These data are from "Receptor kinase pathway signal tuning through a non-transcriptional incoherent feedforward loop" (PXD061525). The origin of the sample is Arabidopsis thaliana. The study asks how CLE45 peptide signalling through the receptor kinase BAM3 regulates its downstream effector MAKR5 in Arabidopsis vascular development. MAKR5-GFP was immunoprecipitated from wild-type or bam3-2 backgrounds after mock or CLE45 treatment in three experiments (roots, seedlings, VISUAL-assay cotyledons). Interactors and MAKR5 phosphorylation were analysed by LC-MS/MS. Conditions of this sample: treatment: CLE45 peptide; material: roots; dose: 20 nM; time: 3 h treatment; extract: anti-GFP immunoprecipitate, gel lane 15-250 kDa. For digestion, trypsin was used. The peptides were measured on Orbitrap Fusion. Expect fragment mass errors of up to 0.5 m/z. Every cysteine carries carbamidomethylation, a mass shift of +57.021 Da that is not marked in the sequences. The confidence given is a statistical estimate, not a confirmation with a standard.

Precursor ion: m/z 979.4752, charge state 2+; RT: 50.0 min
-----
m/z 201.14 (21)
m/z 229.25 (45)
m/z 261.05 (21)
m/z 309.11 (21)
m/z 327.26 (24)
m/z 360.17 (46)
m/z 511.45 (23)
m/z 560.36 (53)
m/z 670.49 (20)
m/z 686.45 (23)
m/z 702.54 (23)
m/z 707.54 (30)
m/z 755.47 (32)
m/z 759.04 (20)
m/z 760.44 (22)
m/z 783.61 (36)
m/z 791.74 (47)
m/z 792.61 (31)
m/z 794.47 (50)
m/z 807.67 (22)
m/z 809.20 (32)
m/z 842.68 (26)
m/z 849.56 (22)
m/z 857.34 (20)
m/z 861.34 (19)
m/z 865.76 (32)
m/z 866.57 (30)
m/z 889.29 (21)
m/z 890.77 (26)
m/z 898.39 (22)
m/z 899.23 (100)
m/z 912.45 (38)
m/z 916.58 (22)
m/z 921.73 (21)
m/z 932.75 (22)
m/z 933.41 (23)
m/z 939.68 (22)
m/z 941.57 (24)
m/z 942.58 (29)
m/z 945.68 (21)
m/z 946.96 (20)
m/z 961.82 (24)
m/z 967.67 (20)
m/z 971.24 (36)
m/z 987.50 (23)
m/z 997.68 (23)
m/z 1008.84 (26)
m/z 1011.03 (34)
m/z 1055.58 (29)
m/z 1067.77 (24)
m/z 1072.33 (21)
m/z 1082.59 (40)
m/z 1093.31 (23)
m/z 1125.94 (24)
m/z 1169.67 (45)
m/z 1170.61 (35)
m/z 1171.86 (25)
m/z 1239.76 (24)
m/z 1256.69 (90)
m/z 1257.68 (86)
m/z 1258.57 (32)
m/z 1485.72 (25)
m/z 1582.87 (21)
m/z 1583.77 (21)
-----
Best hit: VEFPTQSNNFSFSLANR
Assignment confidence: very high, 99%
Mods: none | Chemical formula: C87H128N24O28 | Error: +1.5 ppm | Bonds covered: 10 of 16 | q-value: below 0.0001 | Observed mass: 1956.936 Da
Annotated peaks: a2 = 201.14 | b2 = 229.25 | y3 = 360.17 | y5 = 560.36 | b6 = 702.54 | y6 = 707.54 | y7 = 794.47 | y15++ = 865.76 | y8 = 941.57 | y9 = 1055.58 | y10 = 1169.67 | y10 isotope = 1170.61 | y11 = 1256.69 | y11 isotope = 1257.68 | b13 or y13 = 1485.72 | y14 = 1582.87 | y14 isotope = 1583.77